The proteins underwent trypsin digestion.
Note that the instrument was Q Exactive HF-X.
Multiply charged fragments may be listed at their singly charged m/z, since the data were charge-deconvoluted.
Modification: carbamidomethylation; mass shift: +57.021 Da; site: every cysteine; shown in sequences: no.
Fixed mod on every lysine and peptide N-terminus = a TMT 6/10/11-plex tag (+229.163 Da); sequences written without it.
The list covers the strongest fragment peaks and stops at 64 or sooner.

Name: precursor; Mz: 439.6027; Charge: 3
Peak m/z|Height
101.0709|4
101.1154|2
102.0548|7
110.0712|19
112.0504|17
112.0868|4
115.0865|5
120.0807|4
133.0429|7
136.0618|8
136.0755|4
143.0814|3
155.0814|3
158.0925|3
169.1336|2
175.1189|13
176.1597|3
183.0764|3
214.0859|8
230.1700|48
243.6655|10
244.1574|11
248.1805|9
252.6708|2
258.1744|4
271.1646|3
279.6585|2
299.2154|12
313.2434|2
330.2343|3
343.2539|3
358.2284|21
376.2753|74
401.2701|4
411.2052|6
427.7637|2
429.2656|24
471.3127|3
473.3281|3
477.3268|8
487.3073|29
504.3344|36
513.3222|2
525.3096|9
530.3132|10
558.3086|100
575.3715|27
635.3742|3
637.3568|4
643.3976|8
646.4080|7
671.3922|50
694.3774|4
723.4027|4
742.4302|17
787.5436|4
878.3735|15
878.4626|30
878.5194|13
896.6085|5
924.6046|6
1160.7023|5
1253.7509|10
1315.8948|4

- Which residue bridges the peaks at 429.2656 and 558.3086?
  The gap equals 129.0430 and corresponds to glutamate (E), which has a residue mass of 129.0426.

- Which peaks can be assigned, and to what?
    376.28 y1
  504.33 y2
  252.67 y2²⁺
  575.37 y3
  646.41 y4
  358.23 b1
  429.27 b2
  558.31 b3
  671.39 b4
  742.43 b5
  487.31 y2-NH3
  244.16 y2-NH3²⁺
  330.23 a1
  401.27 a2
  530.31 a3
  643.40 a4
  115.09 int AA-CO
  143.08 int AA
  101.07 imm(Q)
  102.05 imm(E)
  230.17 intact tag

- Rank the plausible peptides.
  #1 QAELAAQK (prob. 0.99)